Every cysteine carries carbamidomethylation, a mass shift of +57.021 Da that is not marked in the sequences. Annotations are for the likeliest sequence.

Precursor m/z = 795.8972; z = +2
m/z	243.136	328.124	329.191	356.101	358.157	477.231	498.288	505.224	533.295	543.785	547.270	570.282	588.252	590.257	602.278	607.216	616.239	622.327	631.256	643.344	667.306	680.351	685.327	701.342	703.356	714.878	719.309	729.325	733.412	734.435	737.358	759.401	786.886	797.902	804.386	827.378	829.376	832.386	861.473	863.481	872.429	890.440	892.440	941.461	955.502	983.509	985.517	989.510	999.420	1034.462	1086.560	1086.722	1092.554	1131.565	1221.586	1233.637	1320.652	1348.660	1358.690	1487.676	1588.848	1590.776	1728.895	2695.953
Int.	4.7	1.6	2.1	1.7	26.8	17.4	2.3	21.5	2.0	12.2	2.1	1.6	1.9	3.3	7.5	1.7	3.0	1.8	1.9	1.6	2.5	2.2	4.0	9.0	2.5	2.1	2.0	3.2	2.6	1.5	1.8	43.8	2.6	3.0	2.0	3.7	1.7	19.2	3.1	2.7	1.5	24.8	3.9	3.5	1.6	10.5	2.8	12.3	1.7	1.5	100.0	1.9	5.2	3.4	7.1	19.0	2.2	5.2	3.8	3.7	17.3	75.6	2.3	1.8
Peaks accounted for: 759.401 [y6] | 890.440 [y7 +M] | 989.510 [y8 +V] | 1086.560 [y9 +P] | 543.785 [y9(2+)] | 1233.637 [y10 +F] | 1348.660 [y11 +D] | 243.136 [b2 +IE] | 358.157 [b3 +D] | 505.224 [b4 +F] | 602.278 [b5 +P] | 701.342 [b6 +V] | 832.386 [b7 +M] | 872.429 [y7-H2O] | 477.231 [a4] | 804.386 [a7] | 786.886 [precursor-H2O(2+)] | 1590.776 [precursor]
Best hit: IEDFPVMPCEILK (99%)
Modifications: only the fixed ones; Share of listed intensity explained: 74%; Backbone bonds with an ion: 6 of 12; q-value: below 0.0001; Protein: Amine oxidase (PDIGIT_LOCUS8164, A0A9W4UI21); Protein positions: 626-638; Precursor neutral mass: 1589.780 Da
Probable second peptide in the scan: DEEELLQSLSGTIR, 2+, precursor 795.39. Ions: 616.239 [b5] | 729.325 [b6] | 733.412 [y7] | 861.473 [y8]

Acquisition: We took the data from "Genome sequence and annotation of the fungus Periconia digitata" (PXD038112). The sample derives from Periconia digitata. Experimental condition: strain: Y3 (CNCM I-4278); material: mycelium. Digestion enzyme: trypsin. Note that the instrument was timsTOF Pro.